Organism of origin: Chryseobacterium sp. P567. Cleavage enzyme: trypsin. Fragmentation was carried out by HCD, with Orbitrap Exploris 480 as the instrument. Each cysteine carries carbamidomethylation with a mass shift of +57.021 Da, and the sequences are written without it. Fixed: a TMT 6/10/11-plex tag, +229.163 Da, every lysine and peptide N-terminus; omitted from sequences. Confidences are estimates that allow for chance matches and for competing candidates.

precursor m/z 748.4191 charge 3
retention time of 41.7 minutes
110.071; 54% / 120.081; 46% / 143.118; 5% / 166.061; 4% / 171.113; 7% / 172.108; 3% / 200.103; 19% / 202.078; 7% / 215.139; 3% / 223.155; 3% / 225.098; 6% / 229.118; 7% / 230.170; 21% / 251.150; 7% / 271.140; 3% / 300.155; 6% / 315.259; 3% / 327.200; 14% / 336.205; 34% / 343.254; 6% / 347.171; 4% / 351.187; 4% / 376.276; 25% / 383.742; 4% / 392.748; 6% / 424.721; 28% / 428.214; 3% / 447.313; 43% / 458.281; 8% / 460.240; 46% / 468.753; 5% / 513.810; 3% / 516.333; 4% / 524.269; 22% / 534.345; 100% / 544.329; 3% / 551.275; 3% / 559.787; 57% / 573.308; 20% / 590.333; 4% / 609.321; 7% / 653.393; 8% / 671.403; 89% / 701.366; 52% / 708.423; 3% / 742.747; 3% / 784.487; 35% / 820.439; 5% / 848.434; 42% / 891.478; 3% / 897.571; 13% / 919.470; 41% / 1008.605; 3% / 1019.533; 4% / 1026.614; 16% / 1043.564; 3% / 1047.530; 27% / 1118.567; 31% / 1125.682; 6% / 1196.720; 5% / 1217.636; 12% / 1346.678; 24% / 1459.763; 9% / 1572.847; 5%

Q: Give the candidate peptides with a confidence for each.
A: IDDQFAQAVEIIHSAK (confidence 99%)

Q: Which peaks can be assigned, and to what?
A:
mz,ion
534.345,y3
671.403,y4
110.071,Imm-H
701.366,b4
120.081,Imm-F
447.313,y2
848.434,b5
919.470,b6
784.487,y5
336.205,y4++
1118.567,b8
1047.530,b7
376.276,y1
1346.678,b10
230.170,cleaved tag
573.308,b3
200.103,int. AQ
1026.614,y7
327.200,y4-H2O++
897.571,y6
1217.636,b9
1459.763,b11
458.281,b2
653.393,y4-H2O
229.118,int. VE
171.113,int. AV
251.150,int. IH
392.748,y5++
225.098,int. HS
343.254,b1
300.155,int. AVE
1125.682,y8
143.118,int. AV-CO
820.439,a5
1572.847,b12
1196.720,y9
383.742,y5-H2O++
347.171,int. QFA
1019.533,a7
516.333,y3-H2O
742.747,p-NH3+++
428.214,int. QAVE
315.259,a1
1008.605,y7-H2O
513.810,y7++
891.478,a6
271.140,int. AQA
172.108,int. AQ-CO
223.155,int. IH-CO

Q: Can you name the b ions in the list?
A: b1, b2, b3, b4, b5, b6, b7, b8, b9, b10, b11 and b12.

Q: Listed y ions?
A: y1, y2, y3, y4, y5, y6, y7, y8 and y9.

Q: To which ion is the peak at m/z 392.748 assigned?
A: m/z 392.748 represents y5++, namely the last 5 residues (IHSAK), charge 2+.